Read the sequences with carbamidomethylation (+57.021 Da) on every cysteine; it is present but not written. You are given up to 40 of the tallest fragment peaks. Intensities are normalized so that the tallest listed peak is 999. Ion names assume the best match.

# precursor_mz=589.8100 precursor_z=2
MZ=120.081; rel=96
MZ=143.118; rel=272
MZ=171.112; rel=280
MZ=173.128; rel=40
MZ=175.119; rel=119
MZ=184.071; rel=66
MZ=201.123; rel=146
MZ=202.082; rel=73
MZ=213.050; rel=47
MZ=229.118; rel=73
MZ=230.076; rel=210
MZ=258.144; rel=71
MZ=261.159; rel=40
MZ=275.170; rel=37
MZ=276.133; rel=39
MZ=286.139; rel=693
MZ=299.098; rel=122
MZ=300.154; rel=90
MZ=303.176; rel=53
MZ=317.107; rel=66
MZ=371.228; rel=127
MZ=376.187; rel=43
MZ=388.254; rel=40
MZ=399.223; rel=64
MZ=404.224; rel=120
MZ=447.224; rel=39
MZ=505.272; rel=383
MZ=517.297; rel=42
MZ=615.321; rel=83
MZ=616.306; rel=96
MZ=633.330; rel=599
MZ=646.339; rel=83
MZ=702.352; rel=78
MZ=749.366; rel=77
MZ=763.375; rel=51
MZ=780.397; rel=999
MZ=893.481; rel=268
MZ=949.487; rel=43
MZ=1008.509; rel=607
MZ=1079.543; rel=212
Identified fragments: 175.119 y1 +R; 303.176 y2 +Q; 404.224 y3 +T; 505.272 y4 +T; 633.330 y5 +Q; 780.397 y6 +F; 893.481 y7 +L; 1008.509 y8 +D; 1079.543 y9 +A; 171.112 b2 +VA; 286.139 b3 +D; 399.223 b4 +L; 615.321 y5-H2O; 616.306 y5-NH3; 763.375 y6-NH3; 143.118 a2; 258.144 a3; 371.228 a4; 201.123 internal DL-CO; 229.118 internal DL; 261.159 internal LF; 276.133 internal FQ; 300.154 internal ADL; 376.187 internal DLF; 447.224 internal ADLF; 120.081 Imm-F
Suggested sequence: VADLFQTTQR
Probability correct: 0.99
Competing matches: none
PTMs: none
Molecular formula: C51H83N15O17
Calculated mass: 1177.6091 Da
Error: -3.1 ppm
Explained intensity: 85%
From protein: Bis(5'-adenosyl)-triphosphatase (FHIT, P49789)
Protein positions: 55-64
Species: Homo sapiens

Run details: Species of origin: Homo sapiens. Which fragmentation method? HCD.